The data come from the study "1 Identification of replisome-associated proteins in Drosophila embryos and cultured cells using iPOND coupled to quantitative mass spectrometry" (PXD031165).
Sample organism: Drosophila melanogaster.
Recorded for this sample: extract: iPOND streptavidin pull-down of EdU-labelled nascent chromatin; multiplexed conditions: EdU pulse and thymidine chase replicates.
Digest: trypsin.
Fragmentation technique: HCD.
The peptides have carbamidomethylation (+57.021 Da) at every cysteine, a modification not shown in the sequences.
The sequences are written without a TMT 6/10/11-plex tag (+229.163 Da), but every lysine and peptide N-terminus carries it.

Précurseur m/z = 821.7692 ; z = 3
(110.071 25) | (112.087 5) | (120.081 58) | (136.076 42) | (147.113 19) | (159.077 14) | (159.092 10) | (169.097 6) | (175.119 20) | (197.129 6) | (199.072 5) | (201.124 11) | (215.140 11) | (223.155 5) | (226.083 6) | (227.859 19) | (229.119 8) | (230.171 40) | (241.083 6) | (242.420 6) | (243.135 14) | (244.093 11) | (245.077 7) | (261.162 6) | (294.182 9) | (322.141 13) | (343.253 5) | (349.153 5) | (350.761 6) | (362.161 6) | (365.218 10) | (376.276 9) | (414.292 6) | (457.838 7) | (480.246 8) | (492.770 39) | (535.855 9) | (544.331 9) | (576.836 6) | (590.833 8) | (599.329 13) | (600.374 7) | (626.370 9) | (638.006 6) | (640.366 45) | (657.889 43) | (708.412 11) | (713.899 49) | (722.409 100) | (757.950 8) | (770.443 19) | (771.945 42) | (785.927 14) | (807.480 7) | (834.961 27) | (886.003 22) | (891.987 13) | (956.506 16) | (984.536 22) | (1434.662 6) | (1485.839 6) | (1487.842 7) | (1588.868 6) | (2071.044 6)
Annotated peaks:
984.54 b7
492.77 b7++
590.83 b9++
640.37 b10++
713.90 b11++
770.44 b12++
834.96 b13++
891.99 b14++
956.51 b15++
159.08 y2-H2O
322.14 y3-H2O
112.09 imm. R-NH3
120.08 imm. F
136.08 imm. Y
230.17 cleaved tag
Peptide matches:
  SAIRDPDPVVFLENELVYGT 90%
Modified residues: only the fixed ones
Calculated mass: 2462.2896 Da
Precursor error: -1.6 ppm
Share of listed intensity explained: 40%
From protein: Pyruvate dehydrogenase E1 component subunit beta, mitochondrial (Pdhb, Q7K5K3)
Residues: 185-204
Measured neutral mass: 2462.286 Da
Peptide ends: one end was not made by the enzyme